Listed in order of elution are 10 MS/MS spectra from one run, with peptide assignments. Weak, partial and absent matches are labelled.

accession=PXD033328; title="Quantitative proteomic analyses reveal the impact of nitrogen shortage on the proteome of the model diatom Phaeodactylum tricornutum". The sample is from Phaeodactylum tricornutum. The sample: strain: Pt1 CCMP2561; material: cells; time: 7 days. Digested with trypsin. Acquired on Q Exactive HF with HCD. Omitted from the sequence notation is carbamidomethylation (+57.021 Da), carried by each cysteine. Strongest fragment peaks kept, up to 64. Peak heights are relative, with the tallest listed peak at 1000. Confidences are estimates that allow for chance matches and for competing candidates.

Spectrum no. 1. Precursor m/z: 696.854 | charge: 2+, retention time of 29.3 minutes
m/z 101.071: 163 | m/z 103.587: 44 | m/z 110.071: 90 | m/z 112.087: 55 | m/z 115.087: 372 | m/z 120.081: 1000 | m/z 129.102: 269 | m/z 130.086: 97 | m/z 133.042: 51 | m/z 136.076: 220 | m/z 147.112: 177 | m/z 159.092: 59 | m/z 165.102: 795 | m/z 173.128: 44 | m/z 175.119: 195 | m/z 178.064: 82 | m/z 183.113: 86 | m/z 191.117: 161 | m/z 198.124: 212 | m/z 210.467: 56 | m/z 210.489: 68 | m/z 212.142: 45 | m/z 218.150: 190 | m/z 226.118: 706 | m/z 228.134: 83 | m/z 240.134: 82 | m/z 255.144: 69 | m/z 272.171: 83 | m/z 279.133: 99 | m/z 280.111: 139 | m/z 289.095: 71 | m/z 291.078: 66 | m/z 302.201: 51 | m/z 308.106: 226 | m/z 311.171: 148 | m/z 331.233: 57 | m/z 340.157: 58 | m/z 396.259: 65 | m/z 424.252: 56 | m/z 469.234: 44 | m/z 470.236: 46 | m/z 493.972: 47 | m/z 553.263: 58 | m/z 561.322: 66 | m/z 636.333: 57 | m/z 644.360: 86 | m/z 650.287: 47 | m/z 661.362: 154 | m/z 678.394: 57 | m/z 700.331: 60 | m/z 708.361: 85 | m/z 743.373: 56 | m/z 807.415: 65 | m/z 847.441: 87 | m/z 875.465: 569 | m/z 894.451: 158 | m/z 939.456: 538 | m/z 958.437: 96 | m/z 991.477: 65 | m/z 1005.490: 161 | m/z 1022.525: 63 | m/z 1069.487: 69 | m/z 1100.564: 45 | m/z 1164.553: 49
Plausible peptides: {"LNPQPAAFSTM(+15.99)AK picked at isotope +1": "secure"}
Chemical formula: C61H98N16O19S
Measured neutral mass: 1391.693 Da (M+1 peak)
Assignments: y1 at 147.112, y2 at 218.150, y5 at 553.263, y6 at 700.331, y9 at 939.456, y9²⁺ at 470.236, y11 at 1164.553, b2 at 228.134, y1-H2O at 129.102, y1-NH3 at 130.086, y6-CH4SO at 636.333, y9-CH4SO at 875.465, y11-CH4SO at 1100.564, int. PAA at 240.134, Q immonium at 101.071, F immonium at 120.081

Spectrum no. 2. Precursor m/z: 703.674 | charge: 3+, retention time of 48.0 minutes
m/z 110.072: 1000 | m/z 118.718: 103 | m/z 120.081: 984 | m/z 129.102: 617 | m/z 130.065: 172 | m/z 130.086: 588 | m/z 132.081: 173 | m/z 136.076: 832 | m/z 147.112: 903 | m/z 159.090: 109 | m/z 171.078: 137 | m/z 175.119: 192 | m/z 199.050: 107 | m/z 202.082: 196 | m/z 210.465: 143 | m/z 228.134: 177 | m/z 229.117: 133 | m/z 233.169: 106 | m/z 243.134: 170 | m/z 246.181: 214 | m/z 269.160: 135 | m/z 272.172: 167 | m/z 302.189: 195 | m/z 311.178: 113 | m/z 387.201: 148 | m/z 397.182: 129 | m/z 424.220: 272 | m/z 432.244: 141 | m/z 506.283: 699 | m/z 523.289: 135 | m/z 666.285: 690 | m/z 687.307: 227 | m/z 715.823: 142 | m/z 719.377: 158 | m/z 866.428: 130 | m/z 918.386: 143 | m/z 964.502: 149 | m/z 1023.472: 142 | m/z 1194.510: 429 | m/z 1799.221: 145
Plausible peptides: {"REQTGDSSGFEHVFVGEVK picked at isotope +1": "probable"}
Chemical formula: C91H138N26O32
Measured neutral mass: 2108.000 Da (M+1 peak)
Assignments: y1 at 147.112, y2 at 246.181, y4 at 432.244, b6 at 687.307, b9 at 918.386, b11 at 1194.510, b12²⁺ at 666.285, b13²⁺ at 715.823, y1-H2O at 129.102, y1-NH3 at 130.086, b3-NH3 at 397.182, int. EV at 229.117, H immonium at 110.072, F immonium at 120.081

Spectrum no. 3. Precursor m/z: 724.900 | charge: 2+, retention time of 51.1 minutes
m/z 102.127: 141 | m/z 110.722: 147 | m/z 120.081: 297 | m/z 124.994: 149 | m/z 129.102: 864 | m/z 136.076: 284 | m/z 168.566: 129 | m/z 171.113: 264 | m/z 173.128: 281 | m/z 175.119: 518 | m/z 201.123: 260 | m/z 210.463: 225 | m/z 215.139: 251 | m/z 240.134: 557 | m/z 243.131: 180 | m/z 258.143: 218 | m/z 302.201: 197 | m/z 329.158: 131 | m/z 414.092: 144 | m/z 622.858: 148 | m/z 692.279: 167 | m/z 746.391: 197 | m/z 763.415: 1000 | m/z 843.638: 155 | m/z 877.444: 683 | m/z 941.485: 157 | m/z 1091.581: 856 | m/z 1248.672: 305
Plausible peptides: {"VTGVTLNPYQVTR picked at isotope +1": "secure"}
Chemical formula: C64H106N18O20
Measured neutral mass: 1447.785 Da (M+1 peak)
Assignments: y1 at 175.119, y6 at 763.415, y7 at 877.444, y9 at 1091.581, b2 at 201.123, b3 at 258.143, y6-NH3 at 746.391, b3-H2O at 240.134, a2 at 173.128, int. TL at 215.139, Y immonium at 136.076

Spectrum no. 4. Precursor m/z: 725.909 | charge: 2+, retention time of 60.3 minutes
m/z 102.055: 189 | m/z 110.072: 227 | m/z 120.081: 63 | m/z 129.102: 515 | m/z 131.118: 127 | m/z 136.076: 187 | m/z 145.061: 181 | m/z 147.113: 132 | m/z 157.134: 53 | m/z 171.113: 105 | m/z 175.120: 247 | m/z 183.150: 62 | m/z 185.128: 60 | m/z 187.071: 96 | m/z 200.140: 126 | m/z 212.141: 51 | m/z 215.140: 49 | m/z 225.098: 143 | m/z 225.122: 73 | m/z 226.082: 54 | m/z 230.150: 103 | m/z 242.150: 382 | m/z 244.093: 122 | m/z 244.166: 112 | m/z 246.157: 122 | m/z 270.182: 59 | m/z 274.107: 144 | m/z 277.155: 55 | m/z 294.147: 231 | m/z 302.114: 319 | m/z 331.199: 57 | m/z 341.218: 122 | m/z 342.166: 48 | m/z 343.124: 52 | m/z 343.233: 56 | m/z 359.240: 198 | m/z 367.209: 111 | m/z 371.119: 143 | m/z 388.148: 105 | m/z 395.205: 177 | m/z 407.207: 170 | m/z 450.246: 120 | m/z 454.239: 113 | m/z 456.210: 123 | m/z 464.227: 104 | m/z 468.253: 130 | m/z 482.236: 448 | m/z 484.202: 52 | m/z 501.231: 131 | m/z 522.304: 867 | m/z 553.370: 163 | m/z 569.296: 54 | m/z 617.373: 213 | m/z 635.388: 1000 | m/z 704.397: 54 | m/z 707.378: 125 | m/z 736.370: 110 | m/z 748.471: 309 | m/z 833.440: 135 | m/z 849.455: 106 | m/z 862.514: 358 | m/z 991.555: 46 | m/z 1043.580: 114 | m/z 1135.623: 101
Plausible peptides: {"KAYDLIEPIIM(+15.99)K picked at isotope +1": "favoured"}
Measured neutral mass: 1449.803 Da (M+1 peak)
Assignments: y1 at 147.113, y2 at 294.147, y5 at 617.373, b2 at 200.140, b6 at 704.397, b7 at 833.440, b9 at 1043.580, y1-H2O at 129.102, y2-CH4SO at 230.150, y3-CH4SO at 343.233, y5-CH4SO at 553.370, E immonium at 102.055, Y immonium at 136.076

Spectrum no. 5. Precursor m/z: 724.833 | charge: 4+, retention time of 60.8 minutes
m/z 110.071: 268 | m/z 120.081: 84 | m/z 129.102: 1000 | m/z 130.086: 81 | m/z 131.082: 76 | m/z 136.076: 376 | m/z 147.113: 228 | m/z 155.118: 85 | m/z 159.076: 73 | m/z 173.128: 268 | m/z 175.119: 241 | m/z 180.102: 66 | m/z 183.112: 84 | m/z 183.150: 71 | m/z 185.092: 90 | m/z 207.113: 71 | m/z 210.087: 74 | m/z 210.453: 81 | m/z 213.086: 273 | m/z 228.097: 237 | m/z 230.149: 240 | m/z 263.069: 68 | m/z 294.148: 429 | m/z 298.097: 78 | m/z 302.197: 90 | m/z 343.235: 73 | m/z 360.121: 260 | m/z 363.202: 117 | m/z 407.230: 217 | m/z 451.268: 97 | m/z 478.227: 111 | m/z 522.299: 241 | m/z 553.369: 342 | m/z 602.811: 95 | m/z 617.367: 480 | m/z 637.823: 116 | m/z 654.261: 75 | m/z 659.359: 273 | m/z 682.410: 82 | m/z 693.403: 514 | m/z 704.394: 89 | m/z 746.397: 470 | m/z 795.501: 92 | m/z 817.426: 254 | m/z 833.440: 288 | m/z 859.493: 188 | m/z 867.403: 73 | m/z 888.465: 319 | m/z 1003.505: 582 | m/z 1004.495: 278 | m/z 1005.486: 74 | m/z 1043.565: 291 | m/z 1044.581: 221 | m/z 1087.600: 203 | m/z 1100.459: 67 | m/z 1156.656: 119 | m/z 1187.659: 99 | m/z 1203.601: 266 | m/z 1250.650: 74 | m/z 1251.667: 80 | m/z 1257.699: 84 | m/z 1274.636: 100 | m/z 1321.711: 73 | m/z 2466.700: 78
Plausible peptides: {"GTSIICHNESPDM(+15.99)YASIDAASHALYR picked at isotope +1": "favoured", "GTSIICHN(+0.98)ESPDM(+15.99)YASIDAASHALYR": "outside chance"}
Measured neutral mass: 2895.303 Da (M+1 peak)
Assignments (best match): y1 at 175.119, y3 at 451.268, y4 at 522.299, y5 at 659.359, y6 at 746.397, y7 at 817.426, y8 at 888.465, y9 at 1003.505, y11 at 1203.601, y12 at 1274.636, y12²⁺ at 637.823, b2 at 159.076, b3-H2O at 228.097, a2 at 131.082, int. PDM(+15.99) at 360.121, H immonium at 110.071, Y immonium at 136.076

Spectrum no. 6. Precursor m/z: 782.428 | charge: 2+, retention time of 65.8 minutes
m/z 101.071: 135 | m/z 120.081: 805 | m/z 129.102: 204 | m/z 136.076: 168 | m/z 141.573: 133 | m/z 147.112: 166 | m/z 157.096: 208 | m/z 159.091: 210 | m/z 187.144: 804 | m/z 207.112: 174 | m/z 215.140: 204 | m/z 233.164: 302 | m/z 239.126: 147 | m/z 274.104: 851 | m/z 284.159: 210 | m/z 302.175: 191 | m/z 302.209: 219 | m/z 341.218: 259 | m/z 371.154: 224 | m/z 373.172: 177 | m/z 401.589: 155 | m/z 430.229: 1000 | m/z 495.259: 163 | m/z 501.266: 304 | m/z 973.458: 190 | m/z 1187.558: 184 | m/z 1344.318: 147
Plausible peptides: {"TLSFIVQSSVAPADK picked at isotope +1": "probable"}
Chemical formula: C70H115N17O23
Measured neutral mass: 1562.841 Da (M+1 peak)
Assignments: y1 at 147.112, y4 at 430.229, y5 at 501.266, b2 at 215.140, b3 at 302.175, y1-H2O at 129.102, b3-H2O at 284.159, a2 at 187.144, int. IVQ at 341.218, Q immonium at 101.071, F immonium at 120.081

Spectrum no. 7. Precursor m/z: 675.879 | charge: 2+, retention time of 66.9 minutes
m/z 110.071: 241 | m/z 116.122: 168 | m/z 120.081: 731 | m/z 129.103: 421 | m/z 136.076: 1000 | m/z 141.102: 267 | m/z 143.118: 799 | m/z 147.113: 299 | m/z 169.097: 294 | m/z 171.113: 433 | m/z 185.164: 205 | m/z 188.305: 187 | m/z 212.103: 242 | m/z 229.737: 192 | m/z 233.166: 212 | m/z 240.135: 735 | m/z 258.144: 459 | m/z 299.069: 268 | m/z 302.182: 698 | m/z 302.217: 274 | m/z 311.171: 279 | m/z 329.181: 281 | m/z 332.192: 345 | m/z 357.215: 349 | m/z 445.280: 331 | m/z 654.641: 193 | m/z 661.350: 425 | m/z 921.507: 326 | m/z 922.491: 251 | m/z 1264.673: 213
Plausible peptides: {"VASAVFITDLQGK picked at isotope +2": "secure"}
Chemical formula: C61H101N15O19
Measured neutral mass: 1349.743 Da (M+2 peak)
Assignments: y1 at 147.113, y3 at 332.192, y4 at 445.280, y6 at 661.350, y8 at 921.507, b2 at 171.113, b3 at 258.144, b4 at 329.181, y1-H2O at 129.103, b3-H2O at 240.135, b4-H2O at 311.171, a2 at 143.118, F immonium at 120.081

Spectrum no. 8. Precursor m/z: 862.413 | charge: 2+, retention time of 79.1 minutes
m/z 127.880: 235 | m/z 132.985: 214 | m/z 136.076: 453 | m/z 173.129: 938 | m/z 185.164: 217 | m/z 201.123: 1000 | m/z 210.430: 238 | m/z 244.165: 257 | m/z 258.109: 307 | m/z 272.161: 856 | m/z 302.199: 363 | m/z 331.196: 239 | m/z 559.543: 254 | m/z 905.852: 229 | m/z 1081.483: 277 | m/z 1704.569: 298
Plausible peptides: {"SLAAEGICEFQWSPK picked at isotope +1": "probable"}
Chemical formula: C77H115N19O24S
Measured neutral mass: 1722.811 Da (M+1 peak)
Assignments: y2 at 244.165, y3 at 331.196, y8 at 1081.483, b2 at 201.123, b3 at 272.161, a2 at 173.129, int. AEG at 258.109

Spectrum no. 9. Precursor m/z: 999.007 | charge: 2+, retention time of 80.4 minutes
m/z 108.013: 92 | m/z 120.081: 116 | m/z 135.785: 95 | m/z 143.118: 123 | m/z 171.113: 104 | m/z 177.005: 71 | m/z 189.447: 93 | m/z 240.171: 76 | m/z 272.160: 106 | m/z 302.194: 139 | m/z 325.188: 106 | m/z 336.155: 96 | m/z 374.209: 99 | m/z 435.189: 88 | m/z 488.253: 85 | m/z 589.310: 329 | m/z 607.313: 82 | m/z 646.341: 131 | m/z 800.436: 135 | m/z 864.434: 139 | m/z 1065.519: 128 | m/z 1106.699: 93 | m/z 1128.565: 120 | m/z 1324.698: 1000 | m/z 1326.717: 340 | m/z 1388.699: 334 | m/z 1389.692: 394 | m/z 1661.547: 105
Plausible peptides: {"GITSFTPVQAEAFGPVM(+15.99)AR picked at isotope +2": "probable"}
Chemical formula: C89H139N23O27S
Measured neutral mass: 1995.999 Da (M+2 peak)
Assignments: y5 at 589.310, y6 at 646.341, y8 at 864.434, y13 at 1388.699, b2 at 171.113, b3 at 272.160, b6 at 607.313, y8-CH4SO at 800.436, y13-CH4SO at 1324.698, b5-H2O at 488.253, b14-NH3 at 1389.692, a2 at 143.118, int. PVQ at 325.188, int. TSF at 336.155, F immonium at 120.081

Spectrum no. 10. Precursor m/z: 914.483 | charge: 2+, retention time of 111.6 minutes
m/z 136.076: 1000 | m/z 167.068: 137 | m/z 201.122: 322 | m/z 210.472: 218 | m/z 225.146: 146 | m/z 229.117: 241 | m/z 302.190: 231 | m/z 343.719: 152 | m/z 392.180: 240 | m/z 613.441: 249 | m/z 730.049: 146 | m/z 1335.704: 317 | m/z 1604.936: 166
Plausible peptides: {"DLYVTYVDEDLLIVR picked at isotope +2": "probable"}
Chemical formula: C84H132N18O27
Measured neutral mass: 1826.951 Da (M+2 peak)
Assignments: y5 at 613.441, y11 at 1335.704, b2 at 229.117, b3 at 392.180, a2 at 201.122, Y immonium at 136.076